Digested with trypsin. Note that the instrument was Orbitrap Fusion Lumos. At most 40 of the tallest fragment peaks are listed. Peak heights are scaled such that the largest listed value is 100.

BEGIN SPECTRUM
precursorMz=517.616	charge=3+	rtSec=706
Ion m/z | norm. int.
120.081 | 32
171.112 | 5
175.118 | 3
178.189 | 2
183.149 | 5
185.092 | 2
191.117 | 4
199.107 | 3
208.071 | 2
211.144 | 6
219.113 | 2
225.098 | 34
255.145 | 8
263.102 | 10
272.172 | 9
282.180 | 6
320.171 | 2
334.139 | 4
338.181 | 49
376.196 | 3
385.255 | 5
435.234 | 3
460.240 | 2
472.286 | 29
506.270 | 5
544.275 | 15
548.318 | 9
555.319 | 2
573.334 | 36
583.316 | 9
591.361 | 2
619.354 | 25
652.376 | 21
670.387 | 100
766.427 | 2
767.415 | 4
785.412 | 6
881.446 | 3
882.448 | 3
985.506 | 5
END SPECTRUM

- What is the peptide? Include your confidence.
  * SHIPLAFDPTSIPR 99%

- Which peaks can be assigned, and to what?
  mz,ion
670.387,y6
338.181,b3
573.334,y5
225.098,b2
120.081,Imm-F
472.286,y4
619.354,b6
652.376,y6-18
544.275,internal PLAFD
263.102,internal FD
272.172,y2
548.318,b5
255.145,y2-17
785.412,y7
282.180,internal PLA
211.144,internal IP
183.149,internal IP-28
171.112,internal PT-28
385.255,y3
985.506,y9-18
334.139,internal AFD
191.117,internal AF-28
175.118,y1
199.107,internal PT
882.448,b8 M+1
881.446,b8
435.234,b4
219.113,internal AF
320.171,b3-18
766.427,b7
591.361,a6
555.319,y5-18

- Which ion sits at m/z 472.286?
  m/z 472.286 = y4; the last 4 residues (SIPR), charge 1+.

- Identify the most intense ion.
  The peak at m/z 670.387 is the ion y6, which here means the last 6 residues (PTSIPR), charge 1+.

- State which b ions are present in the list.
  b2, b3, b4, b5, b6, b7 and b8.

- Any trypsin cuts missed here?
  None.